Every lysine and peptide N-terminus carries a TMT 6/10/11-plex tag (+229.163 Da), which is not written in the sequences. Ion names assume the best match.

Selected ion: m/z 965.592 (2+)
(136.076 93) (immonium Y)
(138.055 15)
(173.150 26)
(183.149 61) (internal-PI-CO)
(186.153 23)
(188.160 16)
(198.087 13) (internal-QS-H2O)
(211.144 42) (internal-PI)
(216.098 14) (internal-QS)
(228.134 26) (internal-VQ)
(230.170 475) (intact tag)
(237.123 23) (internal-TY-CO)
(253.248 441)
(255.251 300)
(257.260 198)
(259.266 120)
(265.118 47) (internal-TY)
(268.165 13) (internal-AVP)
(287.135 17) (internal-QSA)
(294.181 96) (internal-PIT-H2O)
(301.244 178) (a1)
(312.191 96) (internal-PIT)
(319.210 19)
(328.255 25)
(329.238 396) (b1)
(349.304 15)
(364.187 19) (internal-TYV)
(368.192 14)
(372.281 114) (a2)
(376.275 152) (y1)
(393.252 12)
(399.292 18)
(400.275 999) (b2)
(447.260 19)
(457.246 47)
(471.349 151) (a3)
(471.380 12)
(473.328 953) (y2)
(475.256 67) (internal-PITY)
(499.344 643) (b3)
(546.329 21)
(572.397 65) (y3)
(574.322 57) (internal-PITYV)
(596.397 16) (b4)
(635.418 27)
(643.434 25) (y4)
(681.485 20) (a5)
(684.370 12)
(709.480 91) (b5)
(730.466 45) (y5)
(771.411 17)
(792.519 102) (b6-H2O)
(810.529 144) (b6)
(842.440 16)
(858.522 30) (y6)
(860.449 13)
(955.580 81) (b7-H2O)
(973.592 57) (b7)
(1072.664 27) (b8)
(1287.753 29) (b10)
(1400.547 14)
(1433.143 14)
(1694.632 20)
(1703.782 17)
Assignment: VAVPITYVQSAVPK
Probability: 99%
Runners-up: none
Mods: only the fixed ones
Share of listed intensity explained: 79%
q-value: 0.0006
Organism: Pisum sativum
Observed mass: 1929.169 Da
Residues the ladder does not order: none

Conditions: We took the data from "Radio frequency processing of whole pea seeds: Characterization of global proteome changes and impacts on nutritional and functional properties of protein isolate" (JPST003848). The sample derives from Lathyrus oleraceus subsp. oleraceus. The sample: material: seed protein isolate. The peptides result from digestion with trypsin. What were the spectra measured on? Q Exactive.